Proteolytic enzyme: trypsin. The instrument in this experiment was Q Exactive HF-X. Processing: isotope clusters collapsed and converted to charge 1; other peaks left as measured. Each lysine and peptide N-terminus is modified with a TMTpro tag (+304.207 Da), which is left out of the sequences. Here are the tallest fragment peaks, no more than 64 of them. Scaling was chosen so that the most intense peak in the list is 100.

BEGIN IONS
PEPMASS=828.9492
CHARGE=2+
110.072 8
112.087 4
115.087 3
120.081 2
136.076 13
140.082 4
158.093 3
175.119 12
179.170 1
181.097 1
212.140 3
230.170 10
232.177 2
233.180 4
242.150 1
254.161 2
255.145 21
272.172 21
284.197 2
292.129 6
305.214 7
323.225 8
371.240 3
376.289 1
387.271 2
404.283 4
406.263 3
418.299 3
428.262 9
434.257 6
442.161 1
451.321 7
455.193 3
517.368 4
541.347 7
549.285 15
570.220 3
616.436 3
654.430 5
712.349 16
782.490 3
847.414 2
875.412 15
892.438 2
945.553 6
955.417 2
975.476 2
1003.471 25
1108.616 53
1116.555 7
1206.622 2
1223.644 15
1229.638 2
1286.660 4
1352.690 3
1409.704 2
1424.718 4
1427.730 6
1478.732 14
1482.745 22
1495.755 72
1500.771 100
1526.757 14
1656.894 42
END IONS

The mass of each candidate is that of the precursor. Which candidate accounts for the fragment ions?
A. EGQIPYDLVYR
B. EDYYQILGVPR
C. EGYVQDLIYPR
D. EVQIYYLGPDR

Which one? B, EDYYQILGVPR.

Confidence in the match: almost certain
Labelled peaks: 112.087 imm. R-NH3, 136.076 imm. Y, 158.093 y1-NH3, 175.119 y1, 242.150 int(QI), 254.161 y2-H2O, 255.145 y2-NH3, 272.172 y2, 284.197 int(ILG), 292.129 int(YQ), 305.214 whole tag, 371.240 y3, 406.263 a1, 428.262 y4, 434.257 b1, 442.161 int(DYY), 455.193 int(YYQ), 541.347 y5, 549.285 b2, 570.220 int(DYYQ), 654.430 y6, 712.349 b3, 782.490 y7, 847.414 a4, 875.412 b4, 945.553 y8, 975.476 a5, 1003.471 b5, 1108.616 y9, 1116.555 b6, 1206.622 y10-NH3, 1223.644 y10, 1229.638 b7, 1286.660 b8, 1656.894 prec